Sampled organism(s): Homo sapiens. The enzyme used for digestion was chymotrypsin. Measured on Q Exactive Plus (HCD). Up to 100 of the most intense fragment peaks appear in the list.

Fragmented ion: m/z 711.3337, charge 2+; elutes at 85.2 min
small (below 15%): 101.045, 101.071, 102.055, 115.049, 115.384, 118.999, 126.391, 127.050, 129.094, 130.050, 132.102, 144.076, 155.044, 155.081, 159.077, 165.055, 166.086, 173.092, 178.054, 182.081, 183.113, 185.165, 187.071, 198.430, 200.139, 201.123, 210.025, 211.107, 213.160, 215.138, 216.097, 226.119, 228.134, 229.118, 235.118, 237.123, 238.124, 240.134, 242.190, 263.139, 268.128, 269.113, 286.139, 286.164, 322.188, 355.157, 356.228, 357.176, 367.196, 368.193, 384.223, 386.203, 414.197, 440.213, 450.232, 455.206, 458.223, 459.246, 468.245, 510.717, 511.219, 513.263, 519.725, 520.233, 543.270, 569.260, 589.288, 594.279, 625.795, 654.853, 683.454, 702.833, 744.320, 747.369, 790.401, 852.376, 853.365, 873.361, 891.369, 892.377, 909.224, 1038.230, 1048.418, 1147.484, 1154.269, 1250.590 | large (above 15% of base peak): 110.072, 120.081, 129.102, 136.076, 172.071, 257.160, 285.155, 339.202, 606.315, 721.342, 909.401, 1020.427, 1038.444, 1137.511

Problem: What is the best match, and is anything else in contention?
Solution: GNLVEGMDFHRF
Match confidence: 99%

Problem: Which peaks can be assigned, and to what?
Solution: 102.06 imm E, 110.07 imm H, 120.08 imm F, 144.08 a2, 155.04 b2-NH3, 159.08 int. EG-CO, 166.09 y1, 172.07 b2, 185.17 int. LV-CO, 187.07 int. EG, 200.14 int. NL-CO, 201.12 int. VE-CO, 211.11 int. VE-H2O, 213.16 int. LV, 228.13 int. NL, 229.12 int. VE, 257.16 a3, 268.13 b3-NH3, 285.16 b3, 286.14 int. VEG, 322.19 y2, 356.23 a4, 367.20 b4-NH3, 384.22 b4, 455.21 y7++, 459.25 y3, 510.72 y8-H2O++, 511.22 y8-NH3++, 513.26 b5, 519.73 y8++, 569.26 y9++, 589.29 y4-NH3, 606.32 y4, 625.80 y10++, 721.34 y5, 852.38 y6, 892.38 y7-NH3, 909.40 y7, 1020.43 y8-H2O, 1038.44 y8, 1137.51 y9, 1250.59 y10

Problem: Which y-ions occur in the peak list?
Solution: y1, y2, y3, y4, y5, y6, y7, y8, y9 and y10.